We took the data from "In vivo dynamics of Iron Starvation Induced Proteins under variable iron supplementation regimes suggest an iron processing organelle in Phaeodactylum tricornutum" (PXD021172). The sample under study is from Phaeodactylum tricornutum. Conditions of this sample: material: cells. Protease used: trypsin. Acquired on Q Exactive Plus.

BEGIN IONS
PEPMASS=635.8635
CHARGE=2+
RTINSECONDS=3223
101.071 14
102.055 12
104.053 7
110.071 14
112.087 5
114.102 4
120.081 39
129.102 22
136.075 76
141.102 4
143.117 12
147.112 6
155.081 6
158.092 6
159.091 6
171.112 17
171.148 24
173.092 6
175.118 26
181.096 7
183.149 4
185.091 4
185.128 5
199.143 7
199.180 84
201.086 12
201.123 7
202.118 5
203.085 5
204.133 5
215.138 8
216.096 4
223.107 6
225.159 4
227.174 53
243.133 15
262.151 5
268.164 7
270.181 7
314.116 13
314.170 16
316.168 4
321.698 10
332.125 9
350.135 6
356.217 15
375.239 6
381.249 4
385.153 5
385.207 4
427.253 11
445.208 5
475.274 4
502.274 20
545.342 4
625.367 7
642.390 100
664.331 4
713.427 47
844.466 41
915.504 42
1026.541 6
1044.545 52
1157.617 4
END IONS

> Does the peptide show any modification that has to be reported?
Nope.

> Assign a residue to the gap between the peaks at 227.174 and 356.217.
A residue mass of 129.043, that of glutamate (E), matches the observed gap of 129.043.

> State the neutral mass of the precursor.
The neutral mass is 1269.712 Da, from (m/z − 1.00728) × 2.

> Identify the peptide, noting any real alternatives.
1. LLEAMAPGIISR (99%)

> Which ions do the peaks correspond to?
642.390	y6
199.180	a2
227.174	b2
1044.545	y10
713.427	y7
915.504	y9
844.466	y8
175.118	y1
171.112	GI internal
314.170	LEA internal
356.217	b3
243.133	LE internal
314.116	EAM-H2O internal
143.117	GI-CO internal
201.086	EA internal
102.055	immonium E
427.253	b4
321.698	y6(2+)
332.125	EAM internal
215.138	LE-CO internal
625.367	y6-NH3
268.164	PGI internal
201.123	IS internal
104.053	immonium M
155.081	PG internal
158.092	y1-NH3
1026.541	y10-H2O
173.092	EA-CO internal
112.087	immonium R-NH3
203.085	AM internal
262.151	y2
445.208	LEAM internal
545.342	y5
381.249	PGII internal

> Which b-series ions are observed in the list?
b2, b3 and b4.

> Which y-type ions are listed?
y1, y2, y5, y6, y7, y8, y9 and y10.

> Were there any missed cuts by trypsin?
No missed sites.